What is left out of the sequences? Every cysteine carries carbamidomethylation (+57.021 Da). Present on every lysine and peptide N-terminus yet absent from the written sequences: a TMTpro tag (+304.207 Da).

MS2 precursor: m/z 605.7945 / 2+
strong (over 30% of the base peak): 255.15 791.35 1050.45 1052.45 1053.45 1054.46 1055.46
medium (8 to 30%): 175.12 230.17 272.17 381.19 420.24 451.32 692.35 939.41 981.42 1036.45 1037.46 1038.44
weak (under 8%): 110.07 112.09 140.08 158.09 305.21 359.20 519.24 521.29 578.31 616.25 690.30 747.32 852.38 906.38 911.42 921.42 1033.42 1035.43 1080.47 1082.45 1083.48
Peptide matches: {"DTGNCSPR": "high, 99%"}
Mods: only the fixed ones
Elemental formula: C41[13C]7H80N14[15N]2O18S
Calculated mass: 1209.5733 Da
Error: +1.0 ppm
Share of listed intensity explained: 41%
Precursor neutral mass: 1209.574 Da
Order taken from the database: none
Explained peaks: 791.35 y7, 255.15 y2-17, 420.24 b1, 272.17 y2, 175.12 y1, 692.35 b4, 939.41 b6, 690.30 y6, 578.31 b3, 852.38 b5, 305.21 tag ion, 112.09 immonium R-17, 359.20 y3, 158.09 y1-17, 519.24 y4, 911.42 a6, 521.29 b2, 616.25 y5-17

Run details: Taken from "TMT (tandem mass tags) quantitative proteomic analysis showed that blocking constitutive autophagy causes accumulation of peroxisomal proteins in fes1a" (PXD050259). The sample was sourced from Arabidopsis thaliana. Nine-day-old seedlings were lysed in SDT buffer, digested with trypsin by FASP, and 100 µg peptides per sample were TMT-labelled. The pooled peptides were fractionated and analysed by LC-MS/MS on a Q Exactive HF. The protease used was trypsin. MS instrument: Q Exactive HF | fragmentation: HCD.